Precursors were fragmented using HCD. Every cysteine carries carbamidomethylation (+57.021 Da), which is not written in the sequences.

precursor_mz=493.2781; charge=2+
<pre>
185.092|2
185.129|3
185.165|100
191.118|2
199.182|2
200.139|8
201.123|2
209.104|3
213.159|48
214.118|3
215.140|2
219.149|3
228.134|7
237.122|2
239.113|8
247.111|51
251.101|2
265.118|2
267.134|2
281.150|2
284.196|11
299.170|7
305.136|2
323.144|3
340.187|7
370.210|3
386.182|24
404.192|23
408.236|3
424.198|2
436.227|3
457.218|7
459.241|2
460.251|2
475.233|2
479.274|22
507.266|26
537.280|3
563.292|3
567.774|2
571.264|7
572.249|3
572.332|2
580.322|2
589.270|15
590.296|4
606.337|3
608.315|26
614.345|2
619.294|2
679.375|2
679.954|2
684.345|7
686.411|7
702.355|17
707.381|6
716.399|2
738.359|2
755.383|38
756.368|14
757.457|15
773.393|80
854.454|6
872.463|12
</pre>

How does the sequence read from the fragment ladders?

A neutral mass of 984.542 Da follows from the precursor at m/z 493.2781 with charge 2+.

y series, read from the C-terminus, starting from water plus a proton (19.018):
y2 267.134: +248.116 = possibly F + T
y3 404.192: +137.058 = H
y4 475.233: +71.041 = A
y5 589.270: +114.037 = N
y6 702.355: +113.085 = L/I
y7 773.393: +71.038 = A
y8 872.463: +99.070 = V
Going from the last y ion to the whole peptide (MH+): 113.09 = L/I

Series: b; read from: N-terminus; start: a proton (1.007):
b2 213.159: +212.152 = possibly L/I + V
b3 284.196: +71.037 = A

Reading, N- to C-terminus: LVALNAH<248.116> (unresolved stretches are given as masses). I and L are not distinguished.

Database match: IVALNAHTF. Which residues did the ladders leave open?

248.116 = TF (calculated 248.116)
Peptide mass: 984.539 Da (calculated).

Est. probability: 99%
Fragment assignments: 267.13 [y2], 404.19 [y3], 475.23 [y4], 589.27 [y5], 702.36 [y6], 773.39 [y7], 872.46 [y8], 213.16 [b2], 284.20 [b3], 386.18 [y3-H2O], 457.22 [y4-H2O], 571.26 [y5-H2O], 572.25 [y5-NH3], 684.35 [y6-H2O], 755.38 [y7-H2O], 756.37 [y7-NH3], 854.45 [y8-H2O], 185.17 [a2], 185.13 [internal AL], 200.14 [internal LN-CO], 209.10 [internal AH], 228.13 [internal LN], 239.11 [internal HT], 299.17 [internal ALN], 323.14 [internal NAH], 370.21 [internal ALNA], 436.23 [internal LNAH]